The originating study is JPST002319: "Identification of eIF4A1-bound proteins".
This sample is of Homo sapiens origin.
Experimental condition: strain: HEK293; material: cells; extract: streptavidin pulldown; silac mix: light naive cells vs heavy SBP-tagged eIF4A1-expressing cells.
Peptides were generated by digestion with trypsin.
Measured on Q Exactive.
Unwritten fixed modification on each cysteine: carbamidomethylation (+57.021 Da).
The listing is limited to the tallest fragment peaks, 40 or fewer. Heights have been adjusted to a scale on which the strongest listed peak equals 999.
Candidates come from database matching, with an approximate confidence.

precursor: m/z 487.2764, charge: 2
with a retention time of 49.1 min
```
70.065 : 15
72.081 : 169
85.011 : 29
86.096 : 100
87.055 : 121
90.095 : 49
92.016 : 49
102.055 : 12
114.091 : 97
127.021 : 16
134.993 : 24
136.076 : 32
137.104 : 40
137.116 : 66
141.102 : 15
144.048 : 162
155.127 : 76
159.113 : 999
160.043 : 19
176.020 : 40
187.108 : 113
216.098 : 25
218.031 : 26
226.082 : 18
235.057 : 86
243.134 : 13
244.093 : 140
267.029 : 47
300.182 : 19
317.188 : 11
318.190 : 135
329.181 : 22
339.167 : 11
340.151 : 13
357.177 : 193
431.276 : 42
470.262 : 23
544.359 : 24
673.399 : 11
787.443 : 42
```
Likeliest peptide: SVNELIYK(+8) [99%]
Mods: a heavy SILAC label on K8 | Chemical formula: C38[13C]6H72N8[15N]2O14 | Theoretical neutral mass: 972.5371 Da | Intensity explained: 76% | Cleavages seen: 6 of 7 | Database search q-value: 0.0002 | Protein's organism: Homo sapiens | Neutral mass: 972.538 Da
Peak annotations:
```
70.065 : 15 none
72.081 : 169 Imm-V
85.011 : 29 none
86.096 : 100 Imm-L/I
87.055 : 121 Imm-N
90.095 : 49 none
92.016 : 49 none
102.055 : 12 Imm-E
114.091 : 97 none
127.021 : 16 none
134.993 : 24 none
136.076 : 32 Imm-Y
137.104 : 40 none
137.116 : 66 y1-H2O
141.102 : 15 none
144.048 : 162 none
155.127 : 76 y1
159.113 : 999 a2
160.043 : 19 none
176.020 : 40 none
187.108 : 113 b2
216.098 : 25 NE-CO internal
218.031 : 26 none
226.082 : 18 NE-H2O internal
235.057 : 86 none
243.134 : 13 EL internal
244.093 : 140 NE internal
267.029 : 47 none
300.182 : 19 y2-H2O
317.188 : 11 none
318.190 : 135 y2
329.181 : 22 none
339.167 : 11 NEL-H2O internal
340.151 : 13 none
357.177 : 193 NEL internal
431.276 : 42 y3
470.262 : 23 NELI internal
544.359 : 24 y4
673.399 : 11 y5
787.443 : 42 y6
```